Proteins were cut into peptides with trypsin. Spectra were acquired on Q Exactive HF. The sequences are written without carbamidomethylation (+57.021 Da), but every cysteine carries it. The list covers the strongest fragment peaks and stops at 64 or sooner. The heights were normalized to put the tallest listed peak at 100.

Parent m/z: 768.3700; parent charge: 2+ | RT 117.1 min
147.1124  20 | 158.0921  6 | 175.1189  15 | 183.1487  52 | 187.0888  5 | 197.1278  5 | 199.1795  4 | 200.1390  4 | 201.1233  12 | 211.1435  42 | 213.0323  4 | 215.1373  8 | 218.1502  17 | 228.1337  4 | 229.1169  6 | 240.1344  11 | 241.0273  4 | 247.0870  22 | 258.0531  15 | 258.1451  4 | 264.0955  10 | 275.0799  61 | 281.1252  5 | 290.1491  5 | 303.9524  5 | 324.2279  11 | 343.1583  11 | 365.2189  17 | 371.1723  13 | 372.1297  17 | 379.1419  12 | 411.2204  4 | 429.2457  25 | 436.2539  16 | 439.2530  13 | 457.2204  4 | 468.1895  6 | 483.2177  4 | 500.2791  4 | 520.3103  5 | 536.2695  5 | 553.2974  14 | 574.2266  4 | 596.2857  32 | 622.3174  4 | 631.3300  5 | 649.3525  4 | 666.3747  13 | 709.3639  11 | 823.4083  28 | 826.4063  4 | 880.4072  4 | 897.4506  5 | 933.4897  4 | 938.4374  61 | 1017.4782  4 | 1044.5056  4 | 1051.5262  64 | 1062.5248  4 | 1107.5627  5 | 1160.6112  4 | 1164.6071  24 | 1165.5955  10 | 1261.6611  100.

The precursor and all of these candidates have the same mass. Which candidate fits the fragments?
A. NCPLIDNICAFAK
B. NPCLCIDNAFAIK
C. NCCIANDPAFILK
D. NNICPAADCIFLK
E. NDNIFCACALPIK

A, peptide NCPLIDNICAFAK. Per candidate, the matched b and y ions number 14 for A, 4 for B, 4 for C, 1 for D and 1 for E.

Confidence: 99%
Labelled peaks:
ion	m/z
y1	147.1124
y2	218.1502
y3	365.2189
y4	436.2539
y5	596.2857
y6	709.3639
y7	823.4083
y8	938.4374
y9	1051.5262
y10	1164.6071
y11	1261.6611
y11^2	631.3300
b2	275.0799
b3	372.1297
y2-H2O	200.1390
y2-NH3	201.1233
y11-H2O^2	622.3174
b2-NH3	258.0531
b4-NH3	468.1895
a2	247.0870
int(PL-CO)	183.1487
int(PL)	211.1435
int(NI)	228.1337
int(ID)	229.1169
int(AFA)	290.1491
int(PLI)	324.2279
int(IDN)	343.1583
int(CPL)	371.1723
int(CAF)	379.1419
int(PLID)	439.2530
int(PLIDN)	553.2974